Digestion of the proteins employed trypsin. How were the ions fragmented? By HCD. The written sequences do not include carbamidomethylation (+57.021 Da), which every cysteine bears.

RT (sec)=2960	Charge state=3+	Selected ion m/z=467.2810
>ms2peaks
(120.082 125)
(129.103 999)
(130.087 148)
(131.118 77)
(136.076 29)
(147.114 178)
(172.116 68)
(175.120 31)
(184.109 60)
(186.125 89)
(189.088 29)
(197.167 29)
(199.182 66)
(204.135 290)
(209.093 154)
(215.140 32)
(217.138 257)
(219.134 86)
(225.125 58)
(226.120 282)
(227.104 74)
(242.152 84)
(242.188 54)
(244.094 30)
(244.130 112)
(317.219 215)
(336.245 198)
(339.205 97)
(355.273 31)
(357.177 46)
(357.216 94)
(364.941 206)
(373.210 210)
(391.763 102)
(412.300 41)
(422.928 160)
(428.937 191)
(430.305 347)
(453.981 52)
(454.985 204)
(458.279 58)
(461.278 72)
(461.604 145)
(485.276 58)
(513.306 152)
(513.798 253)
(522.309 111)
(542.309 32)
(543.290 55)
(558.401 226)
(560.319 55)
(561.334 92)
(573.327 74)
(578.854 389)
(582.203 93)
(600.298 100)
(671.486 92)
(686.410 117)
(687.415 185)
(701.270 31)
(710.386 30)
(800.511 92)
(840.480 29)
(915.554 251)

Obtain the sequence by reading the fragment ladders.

Given a precursor m/z of 467.2810 and a charge of 3+, the neutral mass equals 1398.821 Da.

y-ion series, C-terminus onward, starting at 19.018 (water plus a proton):
y1 147.114: +128.096 = K
y2 204.135: +57.021 = G
y3 317.219: +113.084 = L/I
y4 430.305: +113.086 = L/I
y5 558.401: +128.096 = K
y6 671.486: +113.085 = L/I
y8 915.554: +244.068 = a mass that would fit D + E
Whole peptide (MH+) minus the last y ion: 484.27 = a stretch of undetermined residues

b series | from N-terminus | start H+ (1.007):
b2 244.130: +243.123 = a mass that would fit D + K, or R + S
b3 357.216: +113.086 = L/I
b4 485.276: +128.060 = Q
b5 600.298: +115.022 = D

Joining the ladders at b 600.298 and y 671.486: 129.05 = E

That gives [gap 243.123]LQDELKLLGK; these steps do not settle the rest. Mass does not tell L from I, so L stands for either.

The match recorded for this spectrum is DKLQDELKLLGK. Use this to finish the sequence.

Gap 243.123 -> DK (243.122)
The peptide's calculated mass is 1398.808 Da.

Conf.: 0.99
Annotated peaks:
147.11  y1 +K
204.14  y2 +G
317.22  y3 +L
430.31  y4 +L
558.40  y5 +K
671.49  y6 +L
336.25  y6^2
915.55  y8 +DE
458.28  y8^2
522.31  y9^2 +Q
578.85  y10^2 +L
428.94  y11^3 +K
244.13  b2 +DK
357.22  b3 +L
485.28  b4 +Q
600.30  b5 +D
542.31  b9^2
129.10  y1-H2O
130.09  y1-NH3
186.13  y2-H2O
391.76  y7-H2O^2
513.31  y9-H2O^2
513.80  y9-NH3^2
226.12  b2-H2O
227.10  b2-NH3
339.21  b3-H2O
461.28  p-H2O^3
461.60  p-NH3^3
242.15  int(LQ)
242.19  int(KL)
244.09  int(QD)
355.27  int(LKL)
357.18  int(LQD)